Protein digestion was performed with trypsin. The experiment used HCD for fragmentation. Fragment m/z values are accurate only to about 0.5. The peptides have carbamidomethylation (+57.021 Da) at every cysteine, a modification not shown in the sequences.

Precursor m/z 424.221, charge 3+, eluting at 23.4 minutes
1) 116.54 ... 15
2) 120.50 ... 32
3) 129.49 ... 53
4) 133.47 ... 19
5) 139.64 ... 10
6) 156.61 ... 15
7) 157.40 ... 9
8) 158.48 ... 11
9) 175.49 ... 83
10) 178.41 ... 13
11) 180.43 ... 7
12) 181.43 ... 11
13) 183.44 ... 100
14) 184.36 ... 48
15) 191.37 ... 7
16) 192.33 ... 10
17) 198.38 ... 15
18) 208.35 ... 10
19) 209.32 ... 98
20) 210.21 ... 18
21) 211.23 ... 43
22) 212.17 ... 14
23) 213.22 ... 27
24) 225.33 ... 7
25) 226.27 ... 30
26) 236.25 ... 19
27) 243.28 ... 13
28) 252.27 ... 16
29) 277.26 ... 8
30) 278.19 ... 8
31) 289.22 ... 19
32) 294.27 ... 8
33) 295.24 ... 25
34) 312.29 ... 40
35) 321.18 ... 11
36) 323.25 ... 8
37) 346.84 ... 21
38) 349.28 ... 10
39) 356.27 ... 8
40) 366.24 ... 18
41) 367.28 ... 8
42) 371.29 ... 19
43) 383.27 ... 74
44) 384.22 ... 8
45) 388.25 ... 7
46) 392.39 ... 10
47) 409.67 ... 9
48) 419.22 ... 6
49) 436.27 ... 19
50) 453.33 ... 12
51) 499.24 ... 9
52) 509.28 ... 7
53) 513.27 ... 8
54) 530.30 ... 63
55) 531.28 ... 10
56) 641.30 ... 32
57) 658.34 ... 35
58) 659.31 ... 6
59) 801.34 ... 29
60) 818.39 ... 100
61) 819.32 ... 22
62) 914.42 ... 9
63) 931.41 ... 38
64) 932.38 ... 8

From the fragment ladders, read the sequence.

Since the precursor at m/z 424.221 has charge 3+, its neutral mass is 1269.641 Da.

Reading the y ions from the C-terminus, with water plus a proton (19.018) as the start:
y2 312.29: +293.27 = a gap that may be H + R (this step gives no order)
y3 383.27: +70.98 = A
y4 530.30: +147.03 = F
y5 658.34: +128.04 = K/Q
y6 818.39: +160.05 = C(+57.02)
y7 931.41: +113.02 = L/I
Last y ion to whole peptide (MH+): 339.24 = an unread stretch

b fragments, read from the N-terminus, starting with one proton (1.007):
b2 243.28: +242.27 = a gap that may be E + L/I, or K/Q + N (this step gives no order)
b4 453.33: +210.05 = a gap that may be L/I + P (this step gives no order)

Joining the ladders at b 243.28 and y 931.41: 96.97 = P

What the steps support is [242.27]PLC(K/Q)FA[293.27]; they leave the rest open. L = Leu or Ile.

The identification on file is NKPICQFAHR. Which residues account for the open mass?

The gap of 242.27 is NK, calculated 242.138.
The gap of 293.27 is HR, calculated 293.160.
Whole peptide: calculated 1269.640 Da, measured 1269.641.

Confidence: firm
Fragment matches: 818.39 -> y6; 383.27 -> y3; 530.30 -> y4; 312.29 -> y2; 931.41 -> y7; 658.34 -> y5; 801.34 -> y6-NH3; 819.32 -> y6+i; 371.29 -> b6^2; 366.24 -> y3-NH3 or b9^3; 156.61 -> y2^2; 243.28 -> b2; 453.33 -> b4; 531.28 -> y4+i; 192.33 -> y3^2; 409.67 -> y6^2; 914.42 -> y7-NH3; 384.22 -> y3+i; 323.25 -> b3-NH3; 932.38 -> y7+i; 294.27 -> y2-H2O; 513.27 -> y4-NH3; 659.31 -> y5+i